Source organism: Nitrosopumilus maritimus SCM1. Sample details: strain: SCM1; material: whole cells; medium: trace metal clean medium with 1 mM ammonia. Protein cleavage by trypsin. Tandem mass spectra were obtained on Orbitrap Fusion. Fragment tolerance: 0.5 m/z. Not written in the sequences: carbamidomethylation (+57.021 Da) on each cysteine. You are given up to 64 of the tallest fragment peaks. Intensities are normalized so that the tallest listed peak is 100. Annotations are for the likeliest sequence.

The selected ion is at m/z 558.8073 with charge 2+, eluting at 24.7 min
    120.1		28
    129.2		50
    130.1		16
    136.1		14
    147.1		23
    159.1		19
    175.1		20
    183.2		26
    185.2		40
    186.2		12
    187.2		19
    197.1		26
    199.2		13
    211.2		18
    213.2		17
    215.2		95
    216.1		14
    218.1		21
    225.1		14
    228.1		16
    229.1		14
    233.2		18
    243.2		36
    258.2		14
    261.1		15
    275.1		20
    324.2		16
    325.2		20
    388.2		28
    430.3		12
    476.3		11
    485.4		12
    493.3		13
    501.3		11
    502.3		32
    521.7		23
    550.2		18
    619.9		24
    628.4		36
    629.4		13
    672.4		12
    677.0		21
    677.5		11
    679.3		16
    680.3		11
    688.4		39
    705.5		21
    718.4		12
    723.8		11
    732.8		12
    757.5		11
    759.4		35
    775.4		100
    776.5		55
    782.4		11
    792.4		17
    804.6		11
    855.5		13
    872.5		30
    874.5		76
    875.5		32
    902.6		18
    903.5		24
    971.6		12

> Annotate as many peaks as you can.
- 147.1: y1
- 275.1: y2
- 388.2: y3
- 502.3: y4
- 688.4: y5
- 775.4: y6
- 874.5: y7
- 243.2: b2
- 129.2: y1-H2O
- 258.2: y2-NH3
- 225.1: b2-H2O
- 324.2: b3-H2O
- 215.2: a2
- 159.1: Imm-W
- 776.5: y6 iso1
- 875.5: y7 iso1

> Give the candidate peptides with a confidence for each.
EIVSWNIQK, probability 99%

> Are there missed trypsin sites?
Missed cleavages: none.

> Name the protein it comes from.
Regulatory protein AsnC/Lrp family (Nmar_0710, A9A4B7), residues 54 to 62.